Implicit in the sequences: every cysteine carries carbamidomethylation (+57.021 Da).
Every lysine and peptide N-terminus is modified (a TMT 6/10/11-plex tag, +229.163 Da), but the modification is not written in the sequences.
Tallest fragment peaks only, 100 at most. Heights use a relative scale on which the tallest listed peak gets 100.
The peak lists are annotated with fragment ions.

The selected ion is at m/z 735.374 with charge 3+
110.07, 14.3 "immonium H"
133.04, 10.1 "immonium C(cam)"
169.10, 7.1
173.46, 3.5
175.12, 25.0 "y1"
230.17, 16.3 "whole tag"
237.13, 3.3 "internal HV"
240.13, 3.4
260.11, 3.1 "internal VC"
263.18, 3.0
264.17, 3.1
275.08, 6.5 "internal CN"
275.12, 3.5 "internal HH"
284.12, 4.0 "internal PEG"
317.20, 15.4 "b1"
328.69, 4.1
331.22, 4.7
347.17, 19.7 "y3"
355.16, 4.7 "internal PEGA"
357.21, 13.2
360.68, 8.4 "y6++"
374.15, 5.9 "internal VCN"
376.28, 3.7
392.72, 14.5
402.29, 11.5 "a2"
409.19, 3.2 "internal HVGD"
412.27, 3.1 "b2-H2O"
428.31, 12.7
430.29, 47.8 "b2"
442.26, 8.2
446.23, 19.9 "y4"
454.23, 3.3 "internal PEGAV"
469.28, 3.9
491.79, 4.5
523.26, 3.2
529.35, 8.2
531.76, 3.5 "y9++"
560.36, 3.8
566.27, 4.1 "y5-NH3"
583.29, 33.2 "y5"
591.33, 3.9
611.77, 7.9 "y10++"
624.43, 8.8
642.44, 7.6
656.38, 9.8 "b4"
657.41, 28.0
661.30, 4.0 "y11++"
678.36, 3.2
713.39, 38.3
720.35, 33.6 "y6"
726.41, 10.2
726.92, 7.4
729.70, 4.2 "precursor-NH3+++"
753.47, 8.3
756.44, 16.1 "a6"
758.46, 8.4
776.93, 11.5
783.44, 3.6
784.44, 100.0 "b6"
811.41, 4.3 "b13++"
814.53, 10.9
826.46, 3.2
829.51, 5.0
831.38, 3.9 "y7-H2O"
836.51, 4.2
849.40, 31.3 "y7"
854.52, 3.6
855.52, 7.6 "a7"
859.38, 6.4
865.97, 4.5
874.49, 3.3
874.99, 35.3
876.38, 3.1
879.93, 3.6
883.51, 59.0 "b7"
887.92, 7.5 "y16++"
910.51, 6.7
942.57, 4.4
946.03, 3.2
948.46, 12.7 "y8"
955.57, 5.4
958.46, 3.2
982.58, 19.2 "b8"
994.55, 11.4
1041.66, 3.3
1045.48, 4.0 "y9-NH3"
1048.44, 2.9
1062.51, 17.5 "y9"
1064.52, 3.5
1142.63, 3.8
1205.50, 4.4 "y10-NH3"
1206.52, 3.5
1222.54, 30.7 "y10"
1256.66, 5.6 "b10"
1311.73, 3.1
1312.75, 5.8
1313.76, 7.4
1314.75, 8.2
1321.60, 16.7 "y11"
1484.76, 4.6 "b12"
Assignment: SIPEGAVVCNVEHHVGDR, probability 99%
Theoretical neutral mass: 2203.1007 Da | Share of listed intensity explained: 63% | Backbone bonds with an ion: 14 of 17 | From protein: Large ribosomal subunit protein uL2z (RPL8A, P46286) | Neutral mass: 2203.100 Da
Probable second peptide in the scan: TVVLATPPSK (2+, m/z 735.97): b3 529.35, y3 560.36, b4 642.44, y4 657.41, y5 758.46, b6 814.53

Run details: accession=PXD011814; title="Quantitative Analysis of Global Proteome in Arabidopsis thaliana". The sample originates from Arabidopsis thaliana. Sample conditions: material: seedling. Protease: trypsin. Instrument = Q Exactive; fragmentation = HCD.